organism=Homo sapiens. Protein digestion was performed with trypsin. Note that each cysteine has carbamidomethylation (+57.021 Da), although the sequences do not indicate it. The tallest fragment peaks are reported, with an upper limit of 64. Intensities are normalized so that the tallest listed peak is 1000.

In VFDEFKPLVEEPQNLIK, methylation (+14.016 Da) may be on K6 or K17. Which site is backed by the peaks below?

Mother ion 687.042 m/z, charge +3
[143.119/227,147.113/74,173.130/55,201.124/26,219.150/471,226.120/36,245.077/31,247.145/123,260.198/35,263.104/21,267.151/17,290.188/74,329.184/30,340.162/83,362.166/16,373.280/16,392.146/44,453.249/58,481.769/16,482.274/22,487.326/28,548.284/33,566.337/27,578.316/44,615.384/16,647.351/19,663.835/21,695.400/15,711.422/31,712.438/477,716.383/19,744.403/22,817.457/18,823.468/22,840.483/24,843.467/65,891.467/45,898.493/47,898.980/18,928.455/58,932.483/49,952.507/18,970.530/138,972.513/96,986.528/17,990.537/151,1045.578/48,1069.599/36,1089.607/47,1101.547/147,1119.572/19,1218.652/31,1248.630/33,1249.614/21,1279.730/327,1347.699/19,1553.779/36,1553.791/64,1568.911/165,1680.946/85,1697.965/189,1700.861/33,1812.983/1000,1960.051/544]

So it is K6: VFDEFK(+14.02)PLVEEPQNLIK. y6 at 712.438, b8 at 990.537 and y11 at 1279.730: consistent with K6, not with K17.

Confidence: 0.90
Assigned peaks:
m/z 1812.98: y15
m/z 1960.05: y16
m/z 712.44: y6
m/z 219.15: a2
m/z 1279.73: y11
m/z 1697.97: y14
m/z 1568.91: y13
m/z 990.54: b8
m/z 970.53: y8
m/z 247.15: b2
m/z 972.51: b8-H2O
m/z 1680.95: y14-NH3
m/z 340.16: internal PQN
m/z 290.19: internal FK(+14.02)
m/z 147.11: y1
m/z 453.25: internal PQNL
m/z 1089.61: b9
m/z 898.49: y15-NH3(2+)
m/z 891.47: b15-H2O(2+)
m/z 392.15: internal FDE
m/z 226.12: internal PQ
m/z 1069.60: y9
m/z 260.20: y2
m/z 245.08: internal DE
m/z 1218.65: b10
m/z 711.42: y12(2+)
m/z 487.33: y4
m/z 840.48: y14-H2O(2+)
m/z 823.47: y7-H2O
m/z 263.10: internal FD
m/z 1347.70: b11
m/z 952.51: y8-H2O
m/z 373.28: y3
m/z 615.38: y5